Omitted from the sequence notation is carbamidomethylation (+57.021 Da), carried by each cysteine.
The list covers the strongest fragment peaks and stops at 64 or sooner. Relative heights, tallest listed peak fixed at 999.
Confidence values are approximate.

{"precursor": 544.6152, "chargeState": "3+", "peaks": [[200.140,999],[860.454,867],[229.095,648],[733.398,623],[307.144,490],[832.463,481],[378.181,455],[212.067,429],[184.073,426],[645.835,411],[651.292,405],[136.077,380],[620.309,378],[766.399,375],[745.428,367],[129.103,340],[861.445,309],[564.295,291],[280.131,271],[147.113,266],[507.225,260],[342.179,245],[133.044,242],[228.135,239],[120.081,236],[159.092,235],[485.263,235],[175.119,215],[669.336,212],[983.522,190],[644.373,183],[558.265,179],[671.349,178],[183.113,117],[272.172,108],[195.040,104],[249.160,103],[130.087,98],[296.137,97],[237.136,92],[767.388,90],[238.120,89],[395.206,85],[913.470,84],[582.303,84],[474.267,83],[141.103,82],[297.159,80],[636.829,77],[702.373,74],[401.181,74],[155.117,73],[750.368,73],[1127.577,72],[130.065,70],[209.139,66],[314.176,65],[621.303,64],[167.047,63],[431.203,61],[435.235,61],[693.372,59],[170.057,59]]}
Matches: {"NNIYGTHVLLEACK": "near certain, 99%"}
PTMs: only the fixed ones
Monoisotopic mass: 1630.8137 Da
Error: +6.1 ppm
Share of listed intensity explained: 56%
Measured neutral mass: 1630.824 Da
Fragment assignments: 147.11 y_1 | 307.14 y_2 | 378.18 y_3 | 507.23 y_4 | 620.31 y_5 | 733.40 y_6 | 832.46 y_7 | 485.26 y_8++ | 1127.58 y_10 | 564.30 y_10++ | 645.84 y_11++ | 702.37 y_12++ | 229.10 b_2 | 342.18 b_3 | 129.10 y_1-H2O | 130.09 y_1-NH3 | 636.83 y_11-H2O++ | 693.37 y_12-H2O++ | 212.07 b_2-NH3 | 200.14 int NI-CO | 209.14 int HV-CO | 228.14 int NI | 237.14 int HV | 296.14 int GTH | 395.21 int GTHV | 133.04 immonium C(cam) | 136.08 immonium Y

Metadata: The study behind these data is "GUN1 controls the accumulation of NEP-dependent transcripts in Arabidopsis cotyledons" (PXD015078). Species sampled: Arabidopsis thaliana. Conditions of this sample: strain: Col-0; genotype: wild type; material: seedlings (cotyledons); treatment: none (no lincomycin); time: 6 days after sowing; extract: soluble protein fraction. Protease: trypsin. Source instrument: Q Exactive.